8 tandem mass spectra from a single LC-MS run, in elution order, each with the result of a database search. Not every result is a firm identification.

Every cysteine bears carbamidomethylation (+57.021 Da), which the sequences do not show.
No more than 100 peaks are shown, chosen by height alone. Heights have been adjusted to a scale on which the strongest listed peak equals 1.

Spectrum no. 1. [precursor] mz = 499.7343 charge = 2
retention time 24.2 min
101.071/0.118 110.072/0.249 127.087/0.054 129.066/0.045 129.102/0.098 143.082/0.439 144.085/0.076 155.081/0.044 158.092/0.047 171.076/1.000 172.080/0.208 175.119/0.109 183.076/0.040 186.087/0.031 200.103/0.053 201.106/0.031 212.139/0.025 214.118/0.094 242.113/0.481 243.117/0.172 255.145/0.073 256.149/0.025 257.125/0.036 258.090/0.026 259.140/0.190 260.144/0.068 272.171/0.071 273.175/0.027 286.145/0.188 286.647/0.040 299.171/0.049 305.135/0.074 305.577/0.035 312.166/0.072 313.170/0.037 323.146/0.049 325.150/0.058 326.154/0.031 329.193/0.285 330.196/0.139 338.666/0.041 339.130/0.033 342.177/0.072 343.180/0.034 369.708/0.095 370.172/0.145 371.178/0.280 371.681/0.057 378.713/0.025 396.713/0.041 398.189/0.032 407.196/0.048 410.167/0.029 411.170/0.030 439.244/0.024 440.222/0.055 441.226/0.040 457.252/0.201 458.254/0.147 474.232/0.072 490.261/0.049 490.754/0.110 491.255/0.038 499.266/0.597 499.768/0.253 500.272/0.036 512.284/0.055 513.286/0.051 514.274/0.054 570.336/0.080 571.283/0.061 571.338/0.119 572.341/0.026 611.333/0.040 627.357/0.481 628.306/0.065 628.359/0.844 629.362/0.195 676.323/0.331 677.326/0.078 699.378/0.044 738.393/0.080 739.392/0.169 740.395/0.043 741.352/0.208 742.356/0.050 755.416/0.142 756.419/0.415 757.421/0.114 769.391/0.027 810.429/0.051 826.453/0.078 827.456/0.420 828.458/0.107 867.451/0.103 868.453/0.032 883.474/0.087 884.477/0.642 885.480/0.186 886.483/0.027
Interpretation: NAHPCFPR
Assignment confidence: likely, 65%
Not ruled out: something else, long shot, 35%
Peak identities:
m/z 676.323: y_5
m/z 110.072: H immonium
m/z 175.119: y_1
m/z 677.326: y_5 M+1
m/z 305.135: b_3-H2O
m/z 255.145: y_2-NH3
m/z 272.171: y_2
m/z 323.146: b_3
m/z 407.196: y_6++
m/z 158.092: a_2
m/z 338.666: y_5++
m/z 186.087: b_2
m/z 273.175: y_2 M+1
m/z 256.149: y_2-NH3 M+1

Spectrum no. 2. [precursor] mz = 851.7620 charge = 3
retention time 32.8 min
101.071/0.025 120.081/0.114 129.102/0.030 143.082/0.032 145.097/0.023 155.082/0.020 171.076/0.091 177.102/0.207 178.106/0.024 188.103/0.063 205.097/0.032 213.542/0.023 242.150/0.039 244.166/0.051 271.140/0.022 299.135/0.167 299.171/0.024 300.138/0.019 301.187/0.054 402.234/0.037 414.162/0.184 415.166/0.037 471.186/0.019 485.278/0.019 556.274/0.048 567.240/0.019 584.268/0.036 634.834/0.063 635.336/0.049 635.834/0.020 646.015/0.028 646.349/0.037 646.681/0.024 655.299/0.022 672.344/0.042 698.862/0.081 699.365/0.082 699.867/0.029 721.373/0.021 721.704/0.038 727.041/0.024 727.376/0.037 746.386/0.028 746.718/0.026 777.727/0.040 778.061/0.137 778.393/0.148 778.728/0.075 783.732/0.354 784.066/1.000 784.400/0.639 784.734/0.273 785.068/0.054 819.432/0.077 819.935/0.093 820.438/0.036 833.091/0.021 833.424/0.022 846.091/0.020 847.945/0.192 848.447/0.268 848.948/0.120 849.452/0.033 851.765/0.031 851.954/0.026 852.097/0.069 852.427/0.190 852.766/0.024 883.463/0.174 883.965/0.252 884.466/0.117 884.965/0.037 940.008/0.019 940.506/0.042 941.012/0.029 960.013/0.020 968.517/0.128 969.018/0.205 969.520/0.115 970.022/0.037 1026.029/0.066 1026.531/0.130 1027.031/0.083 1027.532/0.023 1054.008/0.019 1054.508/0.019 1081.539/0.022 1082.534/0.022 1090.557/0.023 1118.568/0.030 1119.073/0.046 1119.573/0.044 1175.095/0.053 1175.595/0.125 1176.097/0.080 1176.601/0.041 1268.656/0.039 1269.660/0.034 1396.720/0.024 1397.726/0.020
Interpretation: GFP[+15.9949]GQDGLAGP[+15.9949]KGAP[+15.9949]GERGPSGLTGPK
Assignment confidence: likely, 75%
Not ruled out: something else, long shot, 25%
Peak identities:
m/z 783.732: y_25+++
m/z 848.447: y_18++ M+1
m/z 883.965: y_19++ M+1
m/z 177.102: a_2
m/z 969.018: y_21++ M+1
m/z 847.945: y_18++
m/z 852.427: precursor+++ M+2
m/z 414.162: int. P[+15.9949]GQD
m/z 883.463: y_19++
m/z 299.135: int. P[+15.9949]GQ
m/z 1026.531: y_22++ M+1
m/z 968.517: y_21++
m/z 1175.595: y_25++ M+1
m/z 848.948: y_18++ M+2
m/z 884.466: y_19++ M+2
m/z 969.520: y_21++ M+2
m/z 120.081: F immonium
m/z 819.935: y_17++ M+1
m/z 1027.031: y_22++ M+2
m/z 699.365: y_15++ M+1
m/z 698.862: y_15++
m/z 1176.097: y_25++ M+2
m/z 819.432: y_17++
m/z 852.097: precursor+++ M+1
m/z 1026.029: y_22++
m/z 634.834: y_13++
m/z 301.187: y_3
m/z 1175.095: y_25++
m/z 244.166: y_2
m/z 635.336: y_13++ M+1
m/z 1119.073: y_24++ M+1
m/z 1119.573: y_24++ M+2
m/z 940.506: y_20++ M+1
m/z 1176.601: y_25++ M+3
m/z 1268.656: y_13
m/z 242.150: int. GLA
m/z 402.234: y_4
m/z 884.965: y_19++ M+3
m/z 970.022: y_21++ M+3
m/z 415.166: int. P[+15.9949]GQD M+1
m/z 820.438: y_17++ M+2
m/z 584.268: int. P[+15.9949]GQDGL
m/z 1269.660: y_13 M+1
m/z 849.452: y_18++ M+3
m/z 205.097: b_2
m/z 851.765: precursor+++
m/z 129.102: y_1-H2O
m/z 1118.568: y_24++
m/z 941.012: y_20++ M+2
m/z 699.867: y_15++ M+2
m/z 101.071: Q immonium
m/z 852.766: precursor+++ M+3
m/z 1396.720: y_15
m/z 299.171: int. GP[+15.9949]K
m/z 178.106: a_2 M+1
m/z 1027.532: y_22++ M+3
m/z 1081.539: y_23-NH3++
m/z 1397.726: y_15 M+1
m/z 635.834: y_13++ M+2
m/z 846.091: precursor-NH3+++
m/z 940.008: y_20++
m/z 300.138: int. P[+15.9949]GQ M+1
m/z 485.278: y_10++
m/z 471.186: int. P[+15.9949]GQDG

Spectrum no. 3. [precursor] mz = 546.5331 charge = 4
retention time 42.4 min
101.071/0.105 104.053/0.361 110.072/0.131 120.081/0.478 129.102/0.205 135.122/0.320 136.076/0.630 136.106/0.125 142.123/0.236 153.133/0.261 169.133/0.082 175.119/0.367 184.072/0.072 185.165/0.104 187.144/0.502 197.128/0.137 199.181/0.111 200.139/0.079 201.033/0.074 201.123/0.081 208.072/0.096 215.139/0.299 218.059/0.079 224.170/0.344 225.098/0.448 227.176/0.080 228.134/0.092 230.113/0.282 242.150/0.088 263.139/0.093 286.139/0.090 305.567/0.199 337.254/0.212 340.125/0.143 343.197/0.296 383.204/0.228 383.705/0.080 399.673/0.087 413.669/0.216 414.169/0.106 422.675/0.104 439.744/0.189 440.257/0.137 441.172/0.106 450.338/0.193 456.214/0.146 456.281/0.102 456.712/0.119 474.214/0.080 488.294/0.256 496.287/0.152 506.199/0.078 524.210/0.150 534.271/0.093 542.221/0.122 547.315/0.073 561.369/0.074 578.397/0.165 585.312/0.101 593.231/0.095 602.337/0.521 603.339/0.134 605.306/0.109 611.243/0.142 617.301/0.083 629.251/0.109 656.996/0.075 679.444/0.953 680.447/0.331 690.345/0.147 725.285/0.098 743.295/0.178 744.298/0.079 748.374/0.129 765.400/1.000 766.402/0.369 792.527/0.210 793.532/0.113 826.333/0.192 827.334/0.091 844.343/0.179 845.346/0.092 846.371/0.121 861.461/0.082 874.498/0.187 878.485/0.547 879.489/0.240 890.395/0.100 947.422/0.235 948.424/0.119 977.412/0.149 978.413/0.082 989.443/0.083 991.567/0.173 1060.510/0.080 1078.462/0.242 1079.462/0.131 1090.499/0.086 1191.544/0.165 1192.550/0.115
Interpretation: ITFRPDSADGMLLYNGQKR picked at isotope +1
Assignment confidence: near certain, 99%
Peak identities:
m/z 765.400: y_6
m/z 136.076: Y immonium
m/z 878.485: y_7
m/z 602.337: y_5
m/z 187.144: a_2
m/z 120.081: F immonium
m/z 766.402: y_6 M+1
m/z 175.119: y_1
m/z 104.053: M immonium
m/z 215.139: b_2
m/z 488.294: y_4
m/z 879.489: y_7 M+1
m/z 383.204: y_6++
m/z 439.744: y_7++
m/z 991.567: y_8
m/z 1191.544: b_11
m/z 496.287: y_8++
m/z 690.345: y_18+++
m/z 197.128: b_2-H2O
m/z 603.339: y_5 M+1
m/z 748.374: y_6-NH3
m/z 1192.550: b_11 M+1
m/z 101.071: Q immonium
m/z 585.312: y_5-NH3
m/z 861.461: y_7-NH3
m/z 1060.510: b_10
m/z 383.705: y_6++ M+1

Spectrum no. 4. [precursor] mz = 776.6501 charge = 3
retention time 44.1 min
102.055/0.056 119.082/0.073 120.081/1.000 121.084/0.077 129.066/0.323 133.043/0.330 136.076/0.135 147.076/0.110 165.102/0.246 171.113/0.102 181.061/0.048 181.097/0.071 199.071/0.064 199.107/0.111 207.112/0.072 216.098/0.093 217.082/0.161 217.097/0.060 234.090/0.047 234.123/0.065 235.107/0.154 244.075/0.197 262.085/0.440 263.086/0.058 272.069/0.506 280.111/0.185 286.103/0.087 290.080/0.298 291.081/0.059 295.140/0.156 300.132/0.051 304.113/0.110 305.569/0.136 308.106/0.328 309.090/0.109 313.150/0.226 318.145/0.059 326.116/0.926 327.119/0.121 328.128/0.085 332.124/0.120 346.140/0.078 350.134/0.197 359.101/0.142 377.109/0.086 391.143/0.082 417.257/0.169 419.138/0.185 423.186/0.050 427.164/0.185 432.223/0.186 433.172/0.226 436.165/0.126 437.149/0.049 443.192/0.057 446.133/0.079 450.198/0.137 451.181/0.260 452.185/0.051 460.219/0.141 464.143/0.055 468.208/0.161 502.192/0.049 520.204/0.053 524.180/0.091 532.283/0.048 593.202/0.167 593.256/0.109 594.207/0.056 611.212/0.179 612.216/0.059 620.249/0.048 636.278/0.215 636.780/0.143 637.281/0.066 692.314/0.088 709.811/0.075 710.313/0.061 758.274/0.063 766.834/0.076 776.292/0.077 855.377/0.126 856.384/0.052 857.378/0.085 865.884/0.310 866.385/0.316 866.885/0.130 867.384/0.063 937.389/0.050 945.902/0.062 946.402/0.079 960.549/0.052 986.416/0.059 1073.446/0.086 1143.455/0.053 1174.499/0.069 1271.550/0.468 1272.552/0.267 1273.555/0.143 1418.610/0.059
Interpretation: ECFCPTNFPTSMYCDNRK picked at isotope +1
Assignment confidence: near certain, 99%
Peak identities:
m/z 120.081: F immonium
m/z 272.069: b_2-H2O
m/z 1271.550: y_10
m/z 262.085: a_2
m/z 133.043: C(cam) immonium
m/z 866.385: y_14++ M+1
m/z 865.884: y_14++
m/z 290.080: b_2
m/z 1272.552: y_10 M+1
m/z 313.150: int. PTN
m/z 636.278: y_10++
m/z 419.138: b_3-H2O
m/z 417.257: y_3
m/z 295.140: int. PTN-H2O
m/z 636.780: y_10++ M+1
m/z 1273.555: y_10 M+2
m/z 460.219: int. PTNF
m/z 136.076: Y immonium
m/z 866.885: y_14++ M+2
m/z 855.377: y_6
m/z 692.314: y_5
m/z 1073.446: y_8
m/z 857.378: y_14-NH3++
m/z 946.402: y_15++ M+1
m/z 121.084: F immonium M+1
m/z 766.834: y_12++
m/z 709.811: y_11++
m/z 1174.499: y_9
m/z 637.281: y_10++ M+2
m/z 867.384: y_14++ M+3
m/z 945.902: y_15++
m/z 710.313: y_11++ M+1
m/z 1418.610: y_11
m/z 986.416: y_7
m/z 291.081: b_2 M+1
m/z 263.086: a_2 M+1
m/z 102.055: a_1
m/z 856.384: y_6 M+1
m/z 937.389: y_15-NH3++
m/z 437.149: b_3
m/z 532.283: y_4

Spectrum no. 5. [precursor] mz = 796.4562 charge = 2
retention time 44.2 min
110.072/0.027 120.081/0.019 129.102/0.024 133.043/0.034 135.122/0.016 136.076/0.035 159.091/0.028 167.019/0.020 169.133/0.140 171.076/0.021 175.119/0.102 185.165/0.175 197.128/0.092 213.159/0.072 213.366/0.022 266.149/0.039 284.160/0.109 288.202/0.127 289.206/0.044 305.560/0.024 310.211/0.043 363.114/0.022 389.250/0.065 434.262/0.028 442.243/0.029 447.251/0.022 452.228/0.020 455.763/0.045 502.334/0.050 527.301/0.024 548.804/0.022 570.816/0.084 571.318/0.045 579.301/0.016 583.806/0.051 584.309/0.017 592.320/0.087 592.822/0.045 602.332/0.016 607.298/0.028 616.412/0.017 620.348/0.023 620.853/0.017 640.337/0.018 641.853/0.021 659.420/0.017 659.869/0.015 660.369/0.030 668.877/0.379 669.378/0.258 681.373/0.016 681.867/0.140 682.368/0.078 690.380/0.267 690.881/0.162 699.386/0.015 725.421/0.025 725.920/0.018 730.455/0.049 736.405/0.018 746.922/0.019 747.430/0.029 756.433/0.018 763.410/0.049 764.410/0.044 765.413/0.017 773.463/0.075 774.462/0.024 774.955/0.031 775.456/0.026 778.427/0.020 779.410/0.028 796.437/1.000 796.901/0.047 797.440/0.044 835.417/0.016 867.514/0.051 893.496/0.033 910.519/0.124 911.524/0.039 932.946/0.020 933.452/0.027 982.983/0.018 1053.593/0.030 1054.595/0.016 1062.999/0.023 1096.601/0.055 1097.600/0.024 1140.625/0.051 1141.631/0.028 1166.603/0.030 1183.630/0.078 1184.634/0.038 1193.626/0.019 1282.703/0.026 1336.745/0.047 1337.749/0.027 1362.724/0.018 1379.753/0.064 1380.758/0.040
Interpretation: VLPVSWHNR[+0.9840]ITLR
Assignment confidence: very likely, 90%
Peak identities:
m/z 690.380: y_11++
m/z 185.165: a_2
m/z 690.881: y_11++ M+1
m/z 681.867: y_11-NH3++
m/z 169.133: int. PV-CO
m/z 288.202: y_2
m/z 910.519: y_7
m/z 284.160: int. PVS
m/z 175.119: y_1
m/z 197.128: int. PV
m/z 592.320: y_9++
m/z 682.368: y_11-NH3++ M+1
m/z 1183.630: y_9
m/z 773.463: y_6
m/z 213.159: b_2
m/z 389.250: y_3
m/z 1379.753: y_11
m/z 1096.601: y_8
m/z 583.806: y_9-NH3++
m/z 502.334: y_4
m/z 592.822: y_9++ M+1
m/z 455.763: y_7++
m/z 289.206: y_2 M+1
m/z 310.211: b_3
m/z 1380.758: y_11 M+1
m/z 266.149: int. PVS-H2O
m/z 911.524: y_7 M+1
m/z 1184.634: y_9 M+1
m/z 893.496: y_7-NH3
m/z 1166.603: y_9-NH3
m/z 607.298: int. PVSWH
m/z 159.091: W immonium
m/z 110.072: H immonium
m/z 1282.703: y_10
m/z 774.462: y_6 M+1
m/z 1097.600: y_8 M+1
m/z 548.804: y_8++
m/z 447.251: y_7-NH3++
m/z 641.853: y_10++
m/z 746.922: y_12++
m/z 756.433: y_6-NH3
m/z 1362.724: y_11-NH3
m/z 584.309: y_9-NH3++ M+1
m/z 659.420: y_5
m/z 681.373: y_11-H2O++
m/z 602.332: b_10++

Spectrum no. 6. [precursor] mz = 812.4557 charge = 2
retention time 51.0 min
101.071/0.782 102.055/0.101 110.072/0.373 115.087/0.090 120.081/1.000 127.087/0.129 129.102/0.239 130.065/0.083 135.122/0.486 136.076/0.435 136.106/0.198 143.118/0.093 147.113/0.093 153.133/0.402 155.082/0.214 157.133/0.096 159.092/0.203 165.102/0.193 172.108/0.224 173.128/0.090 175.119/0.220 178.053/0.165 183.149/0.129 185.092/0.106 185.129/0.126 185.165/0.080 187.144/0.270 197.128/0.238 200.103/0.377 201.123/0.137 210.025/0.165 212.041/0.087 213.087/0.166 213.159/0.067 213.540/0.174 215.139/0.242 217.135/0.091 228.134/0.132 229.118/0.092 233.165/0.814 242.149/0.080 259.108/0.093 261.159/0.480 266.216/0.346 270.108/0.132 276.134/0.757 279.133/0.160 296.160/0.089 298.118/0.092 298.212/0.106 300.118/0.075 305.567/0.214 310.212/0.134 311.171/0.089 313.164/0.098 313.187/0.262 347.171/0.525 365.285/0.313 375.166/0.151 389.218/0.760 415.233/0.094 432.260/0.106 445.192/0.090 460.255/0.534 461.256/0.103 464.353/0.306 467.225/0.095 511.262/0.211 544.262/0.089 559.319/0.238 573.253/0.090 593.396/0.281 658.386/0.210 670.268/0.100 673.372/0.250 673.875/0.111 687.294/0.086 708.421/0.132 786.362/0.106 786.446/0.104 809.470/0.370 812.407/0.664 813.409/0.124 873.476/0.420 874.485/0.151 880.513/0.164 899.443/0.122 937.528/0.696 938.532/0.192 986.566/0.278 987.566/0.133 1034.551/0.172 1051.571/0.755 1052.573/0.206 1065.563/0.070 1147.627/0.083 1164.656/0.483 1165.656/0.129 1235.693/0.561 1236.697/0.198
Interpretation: IFQALNGATDEVVLK[+6.0201]
Assignment confidence: near certain, 99%
Peak identities:
m/z 120.081: F immonium
m/z 233.165: a_2
m/z 101.071: Q immonium
m/z 389.218: b_3
m/z 276.134: int. FQ
m/z 1051.571: y_10
m/z 937.528: y_9
m/z 1235.693: y_12
m/z 460.255: b_4
m/z 347.171: int. FQA
m/z 135.122: y_1-H2O
m/z 1164.656: y_11
m/z 261.159: b_2
m/z 153.133: y_1
m/z 200.103: int. QA
m/z 809.470: y_7
m/z 266.216: y_2
m/z 365.285: y_3
m/z 464.353: y_4
m/z 593.396: y_5
m/z 313.187: int. QAL
m/z 673.372: y_13-H2O++
m/z 172.108: int. QA-CO
m/z 1052.573: y_10 M+1
m/z 1236.697: y_12 M+1
m/z 136.106: y_1-NH3
m/z 938.532: y_9 M+1
m/z 1034.551: y_10-NH3
m/z 880.513: y_8
m/z 201.123: int. EV-CO
m/z 708.421: y_6
m/z 228.134: int. LN
m/z 1165.656: y_11 M+1
m/z 185.129: int. AL
m/z 673.875: y_13-H2O++ M+1
m/z 432.260: a_4
m/z 461.256: b_4 M+1
m/z 102.055: E immonium
m/z 157.133: int. AL-CO
m/z 229.118: int. EV
m/z 445.192: int. TDEV
m/z 1147.627: y_11-NH3
m/z 185.165: int. VL-CO
m/z 213.159: int. VL

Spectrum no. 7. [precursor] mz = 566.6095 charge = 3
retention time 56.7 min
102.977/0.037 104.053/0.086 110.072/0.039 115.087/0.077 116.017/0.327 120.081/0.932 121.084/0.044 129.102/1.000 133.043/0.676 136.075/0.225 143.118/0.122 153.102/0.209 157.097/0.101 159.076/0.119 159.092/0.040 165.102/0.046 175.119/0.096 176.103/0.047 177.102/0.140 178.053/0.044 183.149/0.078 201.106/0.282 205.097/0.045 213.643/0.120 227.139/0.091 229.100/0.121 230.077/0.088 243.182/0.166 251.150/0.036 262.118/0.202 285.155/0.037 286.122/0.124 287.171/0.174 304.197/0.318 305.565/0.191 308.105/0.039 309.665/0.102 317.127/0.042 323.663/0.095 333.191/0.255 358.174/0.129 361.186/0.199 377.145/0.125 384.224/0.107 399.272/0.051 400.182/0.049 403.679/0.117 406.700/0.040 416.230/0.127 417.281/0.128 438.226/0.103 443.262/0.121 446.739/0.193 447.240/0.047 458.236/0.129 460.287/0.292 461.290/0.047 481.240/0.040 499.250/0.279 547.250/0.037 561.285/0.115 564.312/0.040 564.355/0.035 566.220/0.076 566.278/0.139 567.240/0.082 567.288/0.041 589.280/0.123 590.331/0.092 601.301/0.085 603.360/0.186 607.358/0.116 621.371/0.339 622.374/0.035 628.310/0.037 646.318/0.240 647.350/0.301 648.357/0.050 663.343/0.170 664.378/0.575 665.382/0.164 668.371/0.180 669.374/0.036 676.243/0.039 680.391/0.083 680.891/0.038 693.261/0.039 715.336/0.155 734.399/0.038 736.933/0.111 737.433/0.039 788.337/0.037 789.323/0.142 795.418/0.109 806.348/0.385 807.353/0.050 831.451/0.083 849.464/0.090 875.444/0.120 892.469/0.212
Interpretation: VGINDFCPMGFGVKR[+0.9840]
Assignment confidence: very likely, 90%
Peak identities:
m/z 129.102: a_2
m/z 120.081: F immonium
m/z 133.043: C(cam) immonium
m/z 664.378: y_6
m/z 806.348: b_7
m/z 304.197: y_2
m/z 647.350: y_6-NH3
m/z 460.287: y_4
m/z 201.106: int. PM-CO
m/z 499.250: b_5
m/z 646.318: b_6
m/z 892.469: y_8
m/z 262.118: int. GFG
m/z 361.186: int. GFGV
m/z 446.739: y_8++
m/z 287.171: y_2-NH3
m/z 665.382: y_6 M+1
m/z 789.323: b_7-NH3
m/z 177.102: int. GF-CO
m/z 377.145: int. NDF
m/z 286.122: int. PMG
m/z 589.280: int. PMGFGV
m/z 443.262: y_4-NH3
m/z 229.100: int. PM
m/z 875.444: y_8-NH3
m/z 159.076: y_1-NH3
m/z 607.358: y_5
m/z 795.418: y_7
m/z 384.224: b_4
m/z 438.226: y_8-NH3++
m/z 157.097: b_2
m/z 590.331: y_5-NH3
m/z 230.077: int. ND
m/z 104.053: M immonium
m/z 648.357: y_6-NH3 M+1
m/z 807.353: b_7 M+1
m/z 400.182: int. GIND
m/z 447.240: y_8++ M+1
m/z 176.103: y_1
m/z 461.290: y_4 M+1
m/z 205.097: int. GF
m/z 121.084: F immonium M+1
m/z 481.240: b_5-H2O
m/z 308.105: int. FC
m/z 285.155: int. GIN
m/z 788.337: b_7-H2O
m/z 628.310: b_6-H2O

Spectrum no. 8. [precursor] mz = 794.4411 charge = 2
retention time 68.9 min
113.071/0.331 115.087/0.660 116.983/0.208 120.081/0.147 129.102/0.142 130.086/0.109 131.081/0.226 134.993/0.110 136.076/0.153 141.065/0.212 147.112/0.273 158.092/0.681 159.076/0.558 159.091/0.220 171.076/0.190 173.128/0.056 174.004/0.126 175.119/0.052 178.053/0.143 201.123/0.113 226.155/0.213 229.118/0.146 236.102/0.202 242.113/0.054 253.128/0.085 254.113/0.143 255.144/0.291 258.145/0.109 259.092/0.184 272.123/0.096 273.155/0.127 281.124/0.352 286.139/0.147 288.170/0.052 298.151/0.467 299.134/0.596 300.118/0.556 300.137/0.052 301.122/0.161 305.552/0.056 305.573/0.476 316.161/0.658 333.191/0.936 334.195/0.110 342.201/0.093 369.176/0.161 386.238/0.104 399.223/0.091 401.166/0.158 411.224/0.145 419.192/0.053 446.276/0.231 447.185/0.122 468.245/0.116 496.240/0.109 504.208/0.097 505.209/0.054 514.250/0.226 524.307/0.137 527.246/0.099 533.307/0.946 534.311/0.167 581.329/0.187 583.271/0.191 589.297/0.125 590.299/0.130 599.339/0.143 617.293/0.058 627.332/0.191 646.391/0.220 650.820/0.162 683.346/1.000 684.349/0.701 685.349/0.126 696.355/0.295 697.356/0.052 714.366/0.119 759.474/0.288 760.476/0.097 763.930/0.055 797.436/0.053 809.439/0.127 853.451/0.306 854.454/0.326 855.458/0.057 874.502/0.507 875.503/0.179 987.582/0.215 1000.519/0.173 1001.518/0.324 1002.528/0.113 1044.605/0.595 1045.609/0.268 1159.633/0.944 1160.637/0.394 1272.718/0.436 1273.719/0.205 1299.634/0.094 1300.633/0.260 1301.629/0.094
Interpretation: GTR[+0.9840]LDGLDLISIWK
Assignment confidence: very likely, 90%
Peak identities:
m/z 533.307: y_4
m/z 1159.633: y_10
m/z 333.191: y_2
m/z 316.161: b_3
m/z 299.134: b_3-NH3
m/z 1044.605: y_9
m/z 159.076: b_2
m/z 874.502: y_7
m/z 298.151: b_3-H2O
m/z 1272.718: y_11
m/z 1160.637: y_10 M+1
m/z 759.474: y_6
m/z 147.112: y_1
m/z 1045.609: y_9 M+1
m/z 446.276: y_3
m/z 131.081: a_2
m/z 646.391: y_5
m/z 159.091: W immonium
m/z 987.582: y_8
m/z 141.065: b_2-H2O
m/z 1273.719: y_11 M+1
m/z 875.503: y_7 M+1
m/z 534.311: y_4 M+1
m/z 401.166: int. DGLD
m/z 286.139: int. LDG
m/z 229.118: int. LD
m/z 129.102: y_1-H2O
m/z 201.123: int. IS
m/z 334.195: y_2 M+1
m/z 130.086: y_1-NH3
m/z 527.246: b_5-NH3
m/z 760.476: y_6 M+1
m/z 342.201: int. LDL
m/z 399.223: int. LDGL
m/z 173.128: int. IS-CO
m/z 300.137: b_3-NH3 M+1

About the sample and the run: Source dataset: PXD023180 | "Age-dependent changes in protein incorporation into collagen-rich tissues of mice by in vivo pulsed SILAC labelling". Sample organism: Mus musculus. Bone/cartilage: DTT/IAA, 4 M GuHCl, trypsin; plasma and cryomilled skin: urea/SDS extraction, methanol/chloroform precipitation, trypsin; C18 SPE. Nano-LC (50 cm EASY-Spray, 60 min gradient) on Orbitrap Fusion Lumos or Q Exactive HF. Sample conditions: treatment: pulsed SILAC heavy lysine diet. The protease here was trypsin. For these spectra the fragmentation method was HCD.